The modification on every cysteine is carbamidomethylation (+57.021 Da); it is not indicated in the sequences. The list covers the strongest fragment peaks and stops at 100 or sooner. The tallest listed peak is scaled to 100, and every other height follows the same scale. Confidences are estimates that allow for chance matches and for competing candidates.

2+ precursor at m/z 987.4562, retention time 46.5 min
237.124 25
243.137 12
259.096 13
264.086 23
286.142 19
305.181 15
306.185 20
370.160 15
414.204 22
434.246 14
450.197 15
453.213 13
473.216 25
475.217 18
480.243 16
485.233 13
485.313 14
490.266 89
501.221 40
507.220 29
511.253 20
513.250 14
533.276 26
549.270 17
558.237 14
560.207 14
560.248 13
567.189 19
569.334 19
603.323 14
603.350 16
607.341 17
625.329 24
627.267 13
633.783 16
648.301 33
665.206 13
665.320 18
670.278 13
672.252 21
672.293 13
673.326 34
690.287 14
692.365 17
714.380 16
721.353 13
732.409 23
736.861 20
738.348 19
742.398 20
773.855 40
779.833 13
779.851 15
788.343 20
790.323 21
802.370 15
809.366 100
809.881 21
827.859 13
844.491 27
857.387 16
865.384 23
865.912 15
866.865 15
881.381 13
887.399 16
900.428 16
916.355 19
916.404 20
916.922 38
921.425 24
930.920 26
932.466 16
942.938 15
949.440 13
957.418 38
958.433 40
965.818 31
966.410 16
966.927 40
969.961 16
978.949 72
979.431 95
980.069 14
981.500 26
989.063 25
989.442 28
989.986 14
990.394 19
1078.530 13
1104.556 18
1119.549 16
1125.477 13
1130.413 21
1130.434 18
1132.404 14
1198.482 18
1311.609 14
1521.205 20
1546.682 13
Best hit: AAVDAGYCANDLQIGQTGK, carrying a sodium ion in place of a proton (+21.982 Da) at an undetermined site (confidence 0.90)
Matched peaks: [(286.142, "internal AVD"), (305.181, "y3"), (485.233, "b6"), (490.266, "y5"), (603.350, "y6"), (648.301, "b7"), (714.380, "y7-NH3"), (773.855, "y14++"), (790.323, "b8-H2O"), (809.366, "y15++"), (844.491, "y8"), (916.404, "y17++"), (942.938, "y18-H2O++"), (978.949, "precursor-NH3++"), (981.500, "y9"), (1078.530, "y10-NH3"), (1130.413, "b11"), (1546.682, "y14")]

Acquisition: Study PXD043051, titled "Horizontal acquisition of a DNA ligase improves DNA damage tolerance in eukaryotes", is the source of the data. Sample: Adineta vaga. Sample conditions: material: whole animal soluble protein extract. The sample was digested using trypsin. Spectra from timsTOF Pro.